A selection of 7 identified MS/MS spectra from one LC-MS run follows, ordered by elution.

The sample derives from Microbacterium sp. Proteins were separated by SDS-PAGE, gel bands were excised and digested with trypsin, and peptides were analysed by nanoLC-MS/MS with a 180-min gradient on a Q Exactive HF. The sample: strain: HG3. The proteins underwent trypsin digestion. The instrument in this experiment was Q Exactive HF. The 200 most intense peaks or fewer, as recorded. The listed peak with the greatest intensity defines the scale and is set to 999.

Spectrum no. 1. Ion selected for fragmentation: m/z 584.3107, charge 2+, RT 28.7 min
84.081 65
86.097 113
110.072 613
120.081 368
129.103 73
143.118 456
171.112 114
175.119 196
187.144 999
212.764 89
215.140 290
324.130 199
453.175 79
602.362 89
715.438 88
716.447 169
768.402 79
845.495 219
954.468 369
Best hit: DAHEISGALVR
Posterior probability: 0.90
Precursor neutral mass: 1166.607 Da | Order not shown by the fragments: D1-H3, S6-V10
Assigned peaks: 110.072 = Imm-H, 324.130 = b3+, 175.119 = y1+, 86.097 = Imm-L/I, 602.362 = y6+, 715.438 = y7+, 453.175 = b4+

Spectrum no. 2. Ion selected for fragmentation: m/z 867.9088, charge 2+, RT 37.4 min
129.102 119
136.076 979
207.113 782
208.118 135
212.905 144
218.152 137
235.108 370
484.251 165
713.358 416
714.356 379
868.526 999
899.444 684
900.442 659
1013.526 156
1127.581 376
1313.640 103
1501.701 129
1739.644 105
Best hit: AYSTDANIWGATHEAK
Posterior probability: 0.90
Precursor neutral mass: 1733.803 Da | Order not shown by the fragments: A1-Y2, S3-I8, G10-T12, H13-E14, A15-K16
Assigned peaks: 136.076 = Imm-Y, 207.113 = a2+, 899.444 = y8+, 900.442 = y8+ M+1, 713.358 = y7+, 714.356 = y7+ M+1, 235.108 = b2+, 484.251 = y4+, 218.152 = y2+, 208.118 = a2+ M+1, 129.102 = y1-H2O+

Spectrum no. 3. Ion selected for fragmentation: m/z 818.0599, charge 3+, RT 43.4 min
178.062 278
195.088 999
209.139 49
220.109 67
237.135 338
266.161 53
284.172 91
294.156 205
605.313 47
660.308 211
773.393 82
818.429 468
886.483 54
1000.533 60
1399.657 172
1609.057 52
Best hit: GHVETVHSFTNDQNLIDNFHK
Posterior probability: 0.90
Precursor neutral mass: 2451.158 Da | Order not shown by the fragments: G1-H2, E4-Q13, D17-F19, H20-K21
Assigned peaks: 195.088 = b2+, 237.135 = internal-HV, 660.308 = y5+, 294.156 = b3+, 284.172 = y2+, 773.393 = y6+, 1000.533 = y8+, 886.483 = y7+, 266.161 = a3+, 209.139 = internal-HV-CO, 605.313 = b6-H2O+

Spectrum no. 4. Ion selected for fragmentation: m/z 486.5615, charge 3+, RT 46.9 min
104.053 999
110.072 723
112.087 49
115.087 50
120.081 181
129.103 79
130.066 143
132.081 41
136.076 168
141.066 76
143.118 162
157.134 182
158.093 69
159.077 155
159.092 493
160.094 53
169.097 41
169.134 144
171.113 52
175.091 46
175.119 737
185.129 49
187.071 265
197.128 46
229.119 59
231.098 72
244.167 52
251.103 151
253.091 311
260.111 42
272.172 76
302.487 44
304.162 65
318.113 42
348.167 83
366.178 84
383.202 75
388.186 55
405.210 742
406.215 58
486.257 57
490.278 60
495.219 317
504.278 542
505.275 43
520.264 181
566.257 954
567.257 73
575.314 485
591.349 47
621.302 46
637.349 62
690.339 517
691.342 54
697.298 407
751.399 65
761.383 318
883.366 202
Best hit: HDLEAMADAVTER
Posterior probability: 0.99
Precursor neutral mass: 1456.663 Da | Order not shown by the fragments: H1-D2
Assigned peaks: 104.053 = Imm-M, 566.257 = b5+, 405.210 = y3+, 175.119 = y1+, 110.072 = Imm-H, 504.278 = y4+, 690.339 = y6+, 575.314 = y5+, 697.298 = b6+, 761.383 = y7+, 495.219 = b4+, 253.091 = b2+, 187.071 = internal-AD, 883.366 = b8+, 143.118 = internal-AV-CO, 159.077 = internal-AD-CO, 366.178 = b3+, 348.167 = b3-H2O+, 567.257 = b5+ M+1, 231.098 = internal-TE, 158.093 = y1-NH3+, 304.162 = y2+, 229.119 = internal-DL, 406.215 = y3+ M+1, 388.186 = y3-NH3+, 691.342 = y6+ M+1, 171.113 = internal-AV, 112.087 = Imm-R-NH3, 318.113 = internal-MAD

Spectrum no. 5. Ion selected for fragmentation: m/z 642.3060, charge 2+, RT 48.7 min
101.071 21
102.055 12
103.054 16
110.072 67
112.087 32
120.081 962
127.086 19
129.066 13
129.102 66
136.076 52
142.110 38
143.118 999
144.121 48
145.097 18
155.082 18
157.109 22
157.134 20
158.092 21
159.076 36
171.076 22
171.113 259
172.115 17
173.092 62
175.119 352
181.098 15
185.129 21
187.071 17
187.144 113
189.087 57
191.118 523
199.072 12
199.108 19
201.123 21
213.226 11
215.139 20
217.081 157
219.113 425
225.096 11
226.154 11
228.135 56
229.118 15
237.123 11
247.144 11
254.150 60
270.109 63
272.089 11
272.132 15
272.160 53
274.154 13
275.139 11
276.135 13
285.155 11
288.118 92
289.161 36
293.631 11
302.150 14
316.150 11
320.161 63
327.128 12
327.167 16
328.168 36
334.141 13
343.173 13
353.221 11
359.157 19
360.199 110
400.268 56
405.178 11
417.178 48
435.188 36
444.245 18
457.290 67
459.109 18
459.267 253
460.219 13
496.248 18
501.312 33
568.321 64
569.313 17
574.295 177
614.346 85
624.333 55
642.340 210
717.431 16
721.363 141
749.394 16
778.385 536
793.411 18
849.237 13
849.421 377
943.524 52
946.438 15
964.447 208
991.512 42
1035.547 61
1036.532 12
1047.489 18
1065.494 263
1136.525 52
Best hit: FATDAGFDVANR
Posterior probability: 0.99
Precursor neutral mass: 1282.597 Da | Order not shown by the fragments: none
Assigned peaks: 143.118 = internal-VA-CO, 120.081 = Imm-F, 778.385 = y7+, 191.118 = a2+, 219.113 = b2+, 849.421 = y8+, 175.119 = y1+, 1065.494 = y10+, 171.113 = internal-VA, 459.267 = y4+, 964.447 = y9+, 574.295 = y5+, 217.081 = internal-TD, 721.363 = y6+, 360.199 = y3+, 288.118 = internal-ATD, 320.161 = b3+, 270.109 = internal-ATD-H2O, 173.092 = internal-AT, 189.087 = internal-TD-CO, 1136.525 = y11+, 417.178 = b4-H2O+, 144.121 = internal-VA-CO M+1, 159.076 = internal-DA-CO, 435.188 = b4+, 289.161 = y2+, 112.087 = Imm-R-NH3, 157.109 = y1-H2O+, 101.071 = internal-AG-CO, 158.092 = y1-NH3+, 359.157 = internal-ATDA, 155.082 = internal-AT-H2O, 1047.489 = y10-H2O+, 145.097 = internal-AT-CO, 187.071 = internal-DA, 172.115 = internal-VA M+1, 272.132 = y2-NH3+, 946.438 = y9-H2O+, 302.150 = b3-H2O+, 276.135 = internal-AGF, 343.173 = y3-NH3+, 129.066 = internal-AG, 199.072 = internal-TD-H2O, 285.155 = internal-VAN

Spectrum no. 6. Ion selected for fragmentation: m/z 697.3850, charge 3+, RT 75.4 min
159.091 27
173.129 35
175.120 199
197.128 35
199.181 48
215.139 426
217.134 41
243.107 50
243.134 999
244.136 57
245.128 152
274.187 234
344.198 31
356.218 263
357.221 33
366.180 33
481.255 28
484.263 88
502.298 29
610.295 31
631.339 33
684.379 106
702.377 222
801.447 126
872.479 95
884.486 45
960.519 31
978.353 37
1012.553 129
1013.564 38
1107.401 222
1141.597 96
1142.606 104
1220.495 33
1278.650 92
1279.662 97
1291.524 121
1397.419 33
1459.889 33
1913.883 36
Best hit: IELLPFVHEQSISITAHR
Posterior probability: 0.99
Precursor neutral mass: 2089.133 Da | Order not shown by the fragments: I1-E2, L4-V7, Q10-I12, S13-I14, T15-H17
Assigned peaks: 243.134 = b2+, 215.139 = a2+, 356.218 = b3+, 175.120 = y1+, 245.128 = internal-PF, 1012.553 = y9+, 684.379 = y6+, 1142.606 = y10+ M+1, 1279.662 = y11+ M+1, 1141.597 = y10+, 1278.650 = y11+, 484.263 = y4+, 244.136 = b2+ M+1, 217.134 = internal-PF-CO, 1013.564 = y9+ M+1, 357.221 = b3+ M+1, 366.180 = internal-VHE, 610.295 = internal-PFVHE, 344.198 = internal-PFV, 481.255 = internal-PFVH

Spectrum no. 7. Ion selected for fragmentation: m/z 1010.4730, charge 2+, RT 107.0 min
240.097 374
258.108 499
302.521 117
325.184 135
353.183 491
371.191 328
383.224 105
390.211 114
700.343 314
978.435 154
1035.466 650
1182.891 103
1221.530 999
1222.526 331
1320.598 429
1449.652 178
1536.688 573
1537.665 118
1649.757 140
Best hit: EQLLSEVWGYDYFGGTR
Posterior probability: 0.99
Precursor neutral mass: 2018.931 Da | Order not shown by the fragments: E1-Q2, Y10-D11, Y12-F13, G14-R17
Assigned peaks: 1221.530 = y10+, 1035.466 = y9+, 1536.688 = y13+, 258.108 = b2+, 353.183 = b3-H2O+, 1320.598 = b11+, 240.097 = b2-H2O+, 1222.526 = y10+ M+1, 371.191 = b3+, 700.343 = b6+, 1449.652 = y12+, 978.435 = y8+, 1649.757 = y14+, 390.211 = y4+